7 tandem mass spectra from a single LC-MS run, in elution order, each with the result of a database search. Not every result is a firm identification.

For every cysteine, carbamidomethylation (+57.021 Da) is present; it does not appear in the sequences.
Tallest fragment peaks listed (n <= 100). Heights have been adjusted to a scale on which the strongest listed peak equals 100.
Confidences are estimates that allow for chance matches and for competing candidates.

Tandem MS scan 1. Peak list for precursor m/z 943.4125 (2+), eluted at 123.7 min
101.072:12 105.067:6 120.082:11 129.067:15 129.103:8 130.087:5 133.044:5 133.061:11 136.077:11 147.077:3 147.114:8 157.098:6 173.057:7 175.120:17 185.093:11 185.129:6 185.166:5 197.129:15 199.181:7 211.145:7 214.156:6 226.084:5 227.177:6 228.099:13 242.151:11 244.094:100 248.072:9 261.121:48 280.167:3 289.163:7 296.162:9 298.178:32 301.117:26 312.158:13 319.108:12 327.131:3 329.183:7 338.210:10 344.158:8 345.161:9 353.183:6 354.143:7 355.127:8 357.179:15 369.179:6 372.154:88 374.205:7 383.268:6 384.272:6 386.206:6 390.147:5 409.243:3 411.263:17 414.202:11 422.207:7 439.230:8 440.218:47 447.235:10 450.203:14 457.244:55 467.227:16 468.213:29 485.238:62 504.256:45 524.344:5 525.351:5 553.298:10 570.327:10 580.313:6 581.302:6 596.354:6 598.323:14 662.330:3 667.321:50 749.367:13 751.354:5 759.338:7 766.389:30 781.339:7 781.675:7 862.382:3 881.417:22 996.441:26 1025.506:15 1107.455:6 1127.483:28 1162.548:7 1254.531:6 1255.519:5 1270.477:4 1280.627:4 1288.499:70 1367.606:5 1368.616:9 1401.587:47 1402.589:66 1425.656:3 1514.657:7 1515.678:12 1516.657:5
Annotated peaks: 101.072 is a(2) | 129.067 is b(2) | 133.044 is imm(C(cam)) | 136.077 is imm(Y) | 173.057 is internal GD | 175.120 is y(1) | 199.181 is internal II-CO | 214.156 is internal QI-CO | 226.084 is b(3)-H2O | 227.177 is internal II | 242.151 is internal QI | 244.094 is b(3) | 289.163 is y(2) | 301.117 is internal GDQ | 344.158 is a(4) | 354.143 is b(4)-H2O | 355.127 is b(4)-NH3 | 357.179 is internal DQI | 372.154 is b(4) | 414.202 is internal GDQI | 447.235 is y(4) | 457.244 is a(5) | 467.227 is b(5)-H2O | 468.213 is b(5)-NH3 | 485.238 is b(5) | 504.256 is y(5) | 570.327 is a(6) | 580.313 is b(6)-H2O | 581.302 is b(6)-NH3 | 598.323 is b(6) | 667.321 is y(6) | 749.367 is y(7)-NH3 | 766.389 is y(7) | 881.417 is y(8) | 996.441 is y(9) | 1127.483 is y(10)
Proposed peptide: AGDQIICMDDVYGGTNR picked at isotope +1 (very likely, 90%)
Monoisotopic mass: 1883.8142 Da
Explained intensity: 52%
Bonds covered: 14 of 16
Taxon: Homo sapiens

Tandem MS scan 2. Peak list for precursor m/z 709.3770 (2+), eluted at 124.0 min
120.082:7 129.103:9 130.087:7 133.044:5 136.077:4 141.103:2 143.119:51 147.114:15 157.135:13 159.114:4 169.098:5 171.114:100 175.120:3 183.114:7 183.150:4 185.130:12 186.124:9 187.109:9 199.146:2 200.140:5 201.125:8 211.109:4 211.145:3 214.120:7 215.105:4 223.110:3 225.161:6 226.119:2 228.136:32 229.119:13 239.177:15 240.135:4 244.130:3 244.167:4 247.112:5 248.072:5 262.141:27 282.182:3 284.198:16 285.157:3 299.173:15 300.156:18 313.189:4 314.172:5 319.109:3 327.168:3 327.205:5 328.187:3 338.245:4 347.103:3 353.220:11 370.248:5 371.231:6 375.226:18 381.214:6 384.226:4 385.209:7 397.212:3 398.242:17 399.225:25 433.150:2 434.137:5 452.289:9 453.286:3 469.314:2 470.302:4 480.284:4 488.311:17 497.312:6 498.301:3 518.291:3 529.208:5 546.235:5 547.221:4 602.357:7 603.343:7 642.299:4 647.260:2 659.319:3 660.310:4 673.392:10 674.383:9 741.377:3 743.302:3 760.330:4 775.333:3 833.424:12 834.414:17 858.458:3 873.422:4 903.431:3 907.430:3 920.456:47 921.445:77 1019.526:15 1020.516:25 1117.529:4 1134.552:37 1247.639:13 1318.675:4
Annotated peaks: 129.103 is y(1)-H2O | 130.087 is y(1)-NH3 | 133.044 is imm(C(cam)) | 143.119 is a(2) | 147.114 is y(1) | 157.135 is internal AL-CO | 159.114 is internal VS-CO | 169.098 is internal VS-H2O | 171.114 is b(2) | 185.130 is internal AL | 186.124 is internal NV-CO | 187.109 is internal VS | 200.140 is internal LN-CO | 201.125 is internal N(+0.98)L-CO | 214.120 is internal NV | 228.136 is internal LN | 229.119 is internal N(+0.98)L | 244.130 is y(2)-H2O | 248.072 is internal SC | 262.141 is y(2) | 284.198 is b(3) | 299.173 is internal ALN | 300.156 is internal AN(+0.98)L | 319.109 is internal SCA | 327.205 is internal LNV | 347.103 is internal CAN(+0.98) | 370.248 is a(4) | 375.226 is y(3) | 381.214 is b(4)-NH3 | 398.242 is b(4) | 434.137 is internal SCAN(+0.98) | 469.314 is a(5) | 470.302 is y(4)-H2O | 480.284 is b(5)-NH3 | 488.311 is y(4) | 497.312 is b(5) | 603.343 is y(5) | 674.383 is y(6) | 834.414 is y(7) | 903.431 is y(8)-H2O | 921.445 is y(8) | 1020.516 is y(9) | 1117.529 is y(10)-NH3 | 1134.552 is y(10) | 1247.639 is y(11) | 1318.675 is y(12)
Proposed peptide: VALNVSCAN(+0.98)LLDK (likely, 70%); or VALN(+0.98)VSCANLLDK (long shot, 30%)
Taxon: Homo sapiens

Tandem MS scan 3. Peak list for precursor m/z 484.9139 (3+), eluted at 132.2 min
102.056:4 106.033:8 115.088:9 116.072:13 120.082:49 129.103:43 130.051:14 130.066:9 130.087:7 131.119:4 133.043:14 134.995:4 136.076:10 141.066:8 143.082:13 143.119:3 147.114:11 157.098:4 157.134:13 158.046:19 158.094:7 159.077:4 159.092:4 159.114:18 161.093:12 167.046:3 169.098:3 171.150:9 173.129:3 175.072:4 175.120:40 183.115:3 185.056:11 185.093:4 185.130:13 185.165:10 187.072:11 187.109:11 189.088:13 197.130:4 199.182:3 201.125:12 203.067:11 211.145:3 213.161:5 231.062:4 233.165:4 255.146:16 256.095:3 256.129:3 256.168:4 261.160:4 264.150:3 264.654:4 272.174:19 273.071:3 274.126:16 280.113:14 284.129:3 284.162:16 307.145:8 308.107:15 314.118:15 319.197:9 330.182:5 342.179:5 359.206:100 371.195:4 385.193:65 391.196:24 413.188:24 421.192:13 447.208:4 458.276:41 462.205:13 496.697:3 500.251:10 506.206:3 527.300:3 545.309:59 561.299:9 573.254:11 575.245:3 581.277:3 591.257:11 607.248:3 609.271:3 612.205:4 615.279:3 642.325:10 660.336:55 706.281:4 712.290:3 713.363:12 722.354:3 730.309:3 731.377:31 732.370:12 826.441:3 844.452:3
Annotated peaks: 120.082 is imm(F) | 133.043 is imm(C(cam)) | 157.098 is internal SP-CO | 157.134 is internal LA-CO | 158.094 is y(1)-NH3 | 159.077 is internal AD-CO | 159.114 is internal SV-CO | 161.093 is a(2) | 169.098 is internal SV-H2O | 175.072 is internal DS-CO | 175.120 is y(1) | 185.056 is internal DS-H2O | 185.093 is internal SP | 185.130 is internal LA | 187.072 is internal AD | 187.109 is internal SV | 189.088 is b(2) | 203.067 is internal DS | 233.165 is internal FL-CO | 255.146 is y(2)-NH3 | 261.160 is internal FL | 264.150 is y(5)-H2O(2+) | 272.174 is y(2) | 274.126 is internal LC | 280.113 is internal CF-CO | 284.162 is b(3)-H2O | 308.107 is internal CF | 342.179 is y(3)-NH3 | 359.206 is y(3) | 371.195 is internal SVSP | 421.192 is internal LCF | 458.276 is y(4) | 462.205 is b(4) | 527.300 is y(5)-H2O | 545.309 is y(5) | 581.277 is a(5) | 591.257 is b(5)-H2O | 609.271 is b(5) | 642.325 is y(6)-H2O | 660.336 is y(6) | 713.363 is y(7)-H2O | 722.354 is b(6) | 731.377 is y(7) | 826.441 is y(8)-H2O | 844.452 is y(8)
Proposed peptide: STLCFLADSVSPR (near certain, 99%)
Monoisotopic mass: 1451.7079 Da
Explained intensity: 60%
Bonds covered: 10 of 12
Taxon: Homo sapiens

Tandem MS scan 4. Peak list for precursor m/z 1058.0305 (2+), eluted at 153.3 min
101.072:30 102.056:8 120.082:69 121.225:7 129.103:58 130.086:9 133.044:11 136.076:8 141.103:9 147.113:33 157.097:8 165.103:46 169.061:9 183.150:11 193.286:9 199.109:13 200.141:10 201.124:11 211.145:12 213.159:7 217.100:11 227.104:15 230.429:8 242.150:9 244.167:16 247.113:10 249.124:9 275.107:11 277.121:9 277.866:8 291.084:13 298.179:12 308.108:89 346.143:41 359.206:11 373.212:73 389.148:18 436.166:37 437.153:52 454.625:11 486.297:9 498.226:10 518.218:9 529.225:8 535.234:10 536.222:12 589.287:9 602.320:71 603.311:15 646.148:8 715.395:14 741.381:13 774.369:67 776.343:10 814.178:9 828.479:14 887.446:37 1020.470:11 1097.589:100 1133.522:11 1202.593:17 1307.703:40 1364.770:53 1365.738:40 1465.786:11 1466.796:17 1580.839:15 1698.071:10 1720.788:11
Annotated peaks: 101.072 is imm(Q) | 102.056 is imm(E) | 120.082 is imm(F) | 129.103 is y(1)-H2O | 130.086 is y(1)-NH3 | 133.044 is imm(C(cam)) | 147.113 is y(1) | 308.108 is b(2) | 373.212 is y(3) | 436.166 is b(3) | 535.234 is b(4) | 589.287 is y(5) | 774.369 is y(7) | 887.446 is y(8) | 1097.589 is y(10) | 1307.703 is y(12) | 1465.786 is y(14) | 1466.796 is y(14) isotope | 1580.839 is y(15)
Proposed peptide: FCQVN(+0.98)TGPLPLLGQSEPEK (likely, 80%); or FCQ(+0.98)VNTGPLPLLGQSEPEK (long shot, 15%)
Taxon: Homo sapiens

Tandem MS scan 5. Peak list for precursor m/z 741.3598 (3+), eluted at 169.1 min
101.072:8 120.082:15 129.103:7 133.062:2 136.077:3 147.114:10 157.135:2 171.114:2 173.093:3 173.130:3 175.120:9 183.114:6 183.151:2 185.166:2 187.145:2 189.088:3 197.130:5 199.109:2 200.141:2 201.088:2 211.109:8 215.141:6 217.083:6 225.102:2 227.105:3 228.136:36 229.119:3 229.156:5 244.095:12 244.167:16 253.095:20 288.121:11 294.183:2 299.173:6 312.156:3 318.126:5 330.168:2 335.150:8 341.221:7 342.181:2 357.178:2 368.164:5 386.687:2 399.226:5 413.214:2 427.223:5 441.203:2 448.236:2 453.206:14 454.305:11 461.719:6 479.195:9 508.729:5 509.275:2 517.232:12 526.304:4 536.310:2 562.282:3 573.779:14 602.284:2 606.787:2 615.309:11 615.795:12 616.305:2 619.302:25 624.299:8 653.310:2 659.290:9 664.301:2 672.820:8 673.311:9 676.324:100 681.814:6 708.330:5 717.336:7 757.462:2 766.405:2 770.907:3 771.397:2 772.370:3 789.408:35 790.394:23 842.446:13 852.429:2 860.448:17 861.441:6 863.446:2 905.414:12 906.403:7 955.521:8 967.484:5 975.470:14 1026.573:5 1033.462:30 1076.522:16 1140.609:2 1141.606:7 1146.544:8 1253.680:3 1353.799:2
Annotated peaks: 101.072 is imm(Q) | 171.114 is internal LG | 175.120 is y(1) | 187.145 is internal TL-CO | 189.088 is internal TD-CO | 197.130 is internal TL-H2O | 199.109 is internal PT | 200.141 is internal NL-CO | 215.141 is internal TL | 217.083 is internal TD | 225.102 is a(2) | 227.105 is internal PE | 228.136 is internal NL | 229.119 is internal LD | 244.095 is internal DQ | 253.095 is b(2) | 288.121 is internal TDA | 299.173 is internal ALGG | 312.156 is internal TLD-H2O | 318.126 is y(2)-NH3 | 330.168 is internal TLD | 335.150 is y(2) | 342.181 is internal LGGN | 357.178 is internal LDQ | 386.687 is b(7)-H2O(2+) | 427.223 is internal PTLD | 448.236 is y(3) | 453.206 is b(8)(2+) | 479.195 is b(4) | 508.729 is b(9)-NH3(2+) | 517.232 is b(9)(2+) | 562.282 is y(4) | 573.779 is b(10)(2+) | 602.284 is y(5)-NH3 | 615.795 is b(11)-NH3(2+) | 619.302 is y(5) | 624.299 is b(11)(2+) | 659.290 is b(6)-H2O | 672.820 is b(12)-H2O(2+) | 673.311 is b(12)-NH3(2+) | 676.324 is y(6) | 681.814 is b(12)(2+) | 708.330 is b(13)-H2O(2+) | 717.336 is b(13)(2+) | 772.370 is b(7)-H2O | 789.408 is y(7) | 860.448 is y(8) | 863.446 is y(16)-H2O(2+) | 905.414 is b(8) | 975.470 is y(9) | 1033.462 is b(9) | 1076.522 is y(10) | 1146.544 is b(10)
Proposed peptide: N(+0.98)HPEPTLDQLTDALGGNLCR (near certain, 99%)
Monoisotopic mass: 2221.0433 Da
Explained intensity: 69%
Bonds covered: 14 of 19
Taxon: Homo sapiens

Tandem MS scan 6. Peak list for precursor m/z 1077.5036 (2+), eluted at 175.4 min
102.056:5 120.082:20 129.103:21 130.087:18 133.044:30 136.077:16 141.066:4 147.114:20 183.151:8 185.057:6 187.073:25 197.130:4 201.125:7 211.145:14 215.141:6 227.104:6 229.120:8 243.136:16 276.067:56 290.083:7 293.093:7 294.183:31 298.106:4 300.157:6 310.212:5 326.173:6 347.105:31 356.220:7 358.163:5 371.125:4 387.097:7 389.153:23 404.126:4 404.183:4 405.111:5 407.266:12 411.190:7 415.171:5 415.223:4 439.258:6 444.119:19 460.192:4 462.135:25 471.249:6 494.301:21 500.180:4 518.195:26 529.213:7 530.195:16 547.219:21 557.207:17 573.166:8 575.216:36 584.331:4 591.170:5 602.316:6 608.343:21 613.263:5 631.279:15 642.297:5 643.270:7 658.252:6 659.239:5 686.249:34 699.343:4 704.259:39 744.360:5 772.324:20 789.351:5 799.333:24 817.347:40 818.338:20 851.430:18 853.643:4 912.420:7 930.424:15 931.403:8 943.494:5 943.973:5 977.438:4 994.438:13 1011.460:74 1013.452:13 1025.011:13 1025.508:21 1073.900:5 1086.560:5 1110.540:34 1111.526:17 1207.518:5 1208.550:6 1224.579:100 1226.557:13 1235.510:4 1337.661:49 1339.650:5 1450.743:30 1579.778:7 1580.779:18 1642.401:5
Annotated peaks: 102.056 is imm(E) | 120.082 is imm(F) | 129.103 is y(1)-H2O | 130.087 is y(1)-NH3 | 133.044 is imm(C(cam)) | 147.114 is y(1) | 187.073 is b(2) | 201.125 is internal SL | 215.141 is internal LE-CO | 229.120 is internal DL | 243.136 is internal LE | 276.067 is internal CD | 290.083 is internal Q(+0.98)C | 294.183 is y(2) | 347.105 is b(3) | 356.220 is internal LEL | 358.163 is internal DLE | 389.153 is internal CDL | 404.126 is internal CNE | 405.111 is internal Q(+0.98)CD | 407.266 is y(3) | 444.119 is b(4)-H2O | 462.135 is b(4) | 471.249 is internal DLEL | 494.301 is y(4) | 518.195 is internal Q(+0.98)CDL | 547.219 is a(5) | 557.207 is b(5)-H2O | 575.216 is b(5) | 608.343 is y(5) | 686.249 is b(6)-H2O | 704.259 is b(6) | 789.351 is a(7) | 799.333 is b(7)-H2O | 817.347 is b(7) | 851.430 is y(7) | 912.420 is b(8)-H2O | 930.424 is b(8) | 994.438 is y(8)-NH3 | 1011.460 is y(8) | 1110.540 is y(9) | 1224.579 is y(10) | 1337.661 is y(11) | 1450.743 is y(12) | 1579.778 is y(13)
Proposed peptide: GQ(+0.98)CDLELINVCNENSLFK (near certain, 99%)
Monoisotopic mass: 2152.9769 Da
Explained intensity: 71%
Bonds covered: 15 of 17
Taxon: Homo sapiens

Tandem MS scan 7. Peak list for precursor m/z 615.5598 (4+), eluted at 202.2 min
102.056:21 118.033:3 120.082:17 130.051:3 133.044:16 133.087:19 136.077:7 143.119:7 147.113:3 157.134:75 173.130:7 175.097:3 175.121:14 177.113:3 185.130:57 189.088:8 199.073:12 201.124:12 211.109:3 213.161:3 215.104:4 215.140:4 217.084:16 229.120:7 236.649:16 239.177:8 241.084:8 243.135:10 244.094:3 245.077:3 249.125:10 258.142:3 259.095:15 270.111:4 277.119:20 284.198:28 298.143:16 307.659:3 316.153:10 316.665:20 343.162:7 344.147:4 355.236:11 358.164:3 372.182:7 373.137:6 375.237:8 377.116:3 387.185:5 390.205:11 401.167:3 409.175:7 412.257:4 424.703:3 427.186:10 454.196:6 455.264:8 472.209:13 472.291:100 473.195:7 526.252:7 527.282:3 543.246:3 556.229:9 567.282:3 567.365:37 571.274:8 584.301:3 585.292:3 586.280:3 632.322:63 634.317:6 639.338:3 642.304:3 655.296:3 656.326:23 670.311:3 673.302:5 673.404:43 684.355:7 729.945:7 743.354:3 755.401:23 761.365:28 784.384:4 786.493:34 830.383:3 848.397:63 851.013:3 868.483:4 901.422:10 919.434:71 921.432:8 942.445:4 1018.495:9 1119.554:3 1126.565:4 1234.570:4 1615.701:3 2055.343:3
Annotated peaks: 102.056 is imm(E) | 133.044 is imm(C(cam)) | 157.134 is a(2) | 173.130 is internal TV-CO | 175.121 is y(1) | 185.130 is b(2) | 189.088 is internal DT-CO | 199.073 is internal DT-H2O | 201.124 is internal TV | 211.109 is internal EV-H2O | 213.161 is internal IV | 215.104 is internal VD | 215.140 is internal IQ(+0.98)-CO | 217.084 is internal DT | 229.120 is internal EV | 236.649 is y(4)(2+) | 241.084 is internal Q(+0.98)E-H2O | 243.135 is internal IQ(+0.98) | 244.094 is internal AGD | 245.077 is internal DE | 259.095 is internal Q(+0.98)E | 284.198 is b(3) | 298.143 is internal VDT-H2O | 307.659 is y(5)-H2O(2+) | 316.153 is internal VDT | 316.665 is y(5)(2+) | 343.162 is internal VAGD | 344.147 is internal DEV | 355.236 is b(4) | 358.164 is internal Q(+0.98)EV | 372.182 is y(6)-H2O(2+) | 373.137 is internal AGDE | 375.237 is y(3) | 377.116 is internal SEC | 401.167 is internal GDEV | 412.257 is b(5) | 424.703 is y(7)(2+) | 455.264 is y(4)-NH3 | 472.291 is y(4) | 527.282 is b(6) | 632.322 is y(5) | 656.326 is b(7) | 743.354 is y(6)-H2O | 755.401 is b(8) | 761.365 is y(6) | 830.383 is y(7)-H2O | 848.397 is y(7) | 868.483 is b(9) | 901.422 is y(8)-H2O | 919.434 is y(8) | 1018.495 is y(9) | 1119.554 is y(10) | 1126.565 is b(11) | 1234.570 is y(11)
Proposed peptide: AIVAGDEVIQ(+0.98)EVDTVASECPSLR (near certain, 98%)
Monoisotopic mass: 2458.1897 Da
Explained intensity: 70%
Bonds covered: 19 of 22

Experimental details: Organism: Homo sapiens. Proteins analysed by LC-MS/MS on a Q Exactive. Conditions of this sample: method: Q Exactive, LC-MS/MS. Digested with trypsin. The experiment used HCD for fragmentation.